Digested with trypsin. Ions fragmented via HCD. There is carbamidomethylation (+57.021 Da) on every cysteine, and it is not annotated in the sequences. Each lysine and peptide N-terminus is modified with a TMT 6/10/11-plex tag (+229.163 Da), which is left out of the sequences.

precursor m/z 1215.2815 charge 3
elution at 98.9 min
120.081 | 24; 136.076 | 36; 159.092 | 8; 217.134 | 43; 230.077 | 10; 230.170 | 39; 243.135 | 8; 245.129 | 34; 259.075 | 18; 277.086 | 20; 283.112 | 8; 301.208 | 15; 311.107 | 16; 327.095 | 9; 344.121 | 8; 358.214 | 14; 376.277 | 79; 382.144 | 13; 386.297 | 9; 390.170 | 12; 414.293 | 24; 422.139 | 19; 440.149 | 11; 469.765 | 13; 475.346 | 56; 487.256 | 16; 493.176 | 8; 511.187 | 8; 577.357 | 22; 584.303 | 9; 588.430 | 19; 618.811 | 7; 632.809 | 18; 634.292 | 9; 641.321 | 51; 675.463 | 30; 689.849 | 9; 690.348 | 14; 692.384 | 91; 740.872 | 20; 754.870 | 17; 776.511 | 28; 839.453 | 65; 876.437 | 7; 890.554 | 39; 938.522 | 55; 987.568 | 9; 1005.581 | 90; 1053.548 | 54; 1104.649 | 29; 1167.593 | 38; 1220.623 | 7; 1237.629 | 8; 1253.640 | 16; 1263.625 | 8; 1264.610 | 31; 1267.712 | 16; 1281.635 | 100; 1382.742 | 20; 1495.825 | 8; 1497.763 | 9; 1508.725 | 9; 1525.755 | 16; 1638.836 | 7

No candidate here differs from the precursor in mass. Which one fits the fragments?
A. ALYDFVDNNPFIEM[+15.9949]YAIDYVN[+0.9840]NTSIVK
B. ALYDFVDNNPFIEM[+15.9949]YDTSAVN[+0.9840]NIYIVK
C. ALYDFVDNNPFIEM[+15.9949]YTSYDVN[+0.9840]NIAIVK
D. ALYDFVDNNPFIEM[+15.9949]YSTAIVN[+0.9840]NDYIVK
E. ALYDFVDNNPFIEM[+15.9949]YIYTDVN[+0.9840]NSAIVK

ALYDFVDNNPFIEM[+15.9949]YAIDYVN[+0.9840]NTSIVK, listed as A. b and y ions that find a matching peak: 22 for A, 14 for B, 14 for C, 14 for D and 14 for E.

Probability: 0.98
Annotated peaks:
376.28,y1 +K
475.35,y2 +V
588.43,y3 +I
675.46,y4 +S
776.51,y5 +T
890.55,y6 +N
1005.58,y7 +N[+0.9840]
1104.65,y8 +V
1267.71,y9 +Y
1382.74,y10 +D
1495.83,y11 +I
301.21,b1 +A
414.29,b2 +L
577.36,b3 +Y
692.38,b4 +D
839.45,b5 +F
938.52,b6 +V
1053.55,b7 +D
1167.59,b8 +N
1281.64,b9 +N
1525.76,b11 +PF
1638.84,b12 +I
987.57,y7-18
1263.63,b9-18
1264.61,b9-17
1508.73,b11-17
386.30,a2
1253.64,a9
1497.76,a11
217.13,int(PF-28)
230.08,int(DN)
243.14,int(IE)
245.13,int(PF)
259.08,int(EM[+15.9949]-18)
277.09,int(EM[+15.9949])
283.11,int(M[+15.9949]Y-28)
311.11,int(M[+15.9949]Y)
344.12,int(DNN)
358.21,int(PFI)
382.14,int(M[+15.9949]YA)
390.17,int(IEM[+15.9949])
422.14,int(EM[+15.9949]Y-18)
440.15,int(EM[+15.9949]Y)
487.26,int(PFIE)
511.19,int(EM[+15.9949]YA)
634.29,int(PFIEM[+15.9949])
120.08,Imm-F
136.08,Imm-Y
230.17,tag ion